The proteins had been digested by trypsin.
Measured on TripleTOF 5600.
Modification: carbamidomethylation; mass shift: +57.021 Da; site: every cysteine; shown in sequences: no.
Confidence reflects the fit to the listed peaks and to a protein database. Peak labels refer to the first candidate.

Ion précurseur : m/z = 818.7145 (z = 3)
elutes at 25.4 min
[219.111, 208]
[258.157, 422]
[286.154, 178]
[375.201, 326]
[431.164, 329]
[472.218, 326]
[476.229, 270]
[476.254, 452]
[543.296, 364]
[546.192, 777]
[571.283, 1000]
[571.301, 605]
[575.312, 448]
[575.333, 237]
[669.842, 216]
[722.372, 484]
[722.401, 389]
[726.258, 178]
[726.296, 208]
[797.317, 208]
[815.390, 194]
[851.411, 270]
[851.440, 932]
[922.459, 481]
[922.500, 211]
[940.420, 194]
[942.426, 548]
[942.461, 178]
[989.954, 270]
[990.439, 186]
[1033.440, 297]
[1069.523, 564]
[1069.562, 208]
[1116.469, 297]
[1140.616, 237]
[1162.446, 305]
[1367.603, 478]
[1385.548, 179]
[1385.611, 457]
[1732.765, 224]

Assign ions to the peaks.
- int. AF, 219.111
- a2, 258.157
- b2, 286.154
- y3, 375.201
- b4, 472.218
- y4, 476.254
- a5, 543.296
- b5, 571.283
- y5, 575.312
- y12^2+, 669.842
- y6, 722.372
- b7, 815.390
- y7, 851.440
- y8, 922.459
- y17^2+, 942.426
- y9, 1069.523
- b10, 1116.469
- b13-H2O, 1367.603
- b13, 1385.611
- b16, 1732.765

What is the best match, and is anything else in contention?
WVEGVPM(+15.99)ADDPTAFAEFVTAER
Match confidence: 0.99

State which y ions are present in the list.
y3, y4, y5, y6, y7, y8, y9, y12 and y17.

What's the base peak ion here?
Peak at m/z 571.283, assigned b5: the first 5 residues (WVEGV), charge 1+.

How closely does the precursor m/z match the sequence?
Referenced to the computed m/z of 818.7143, the error is +0.3 ppm.

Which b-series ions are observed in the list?
b2, b4, b5, b7, b10, b13 and b16.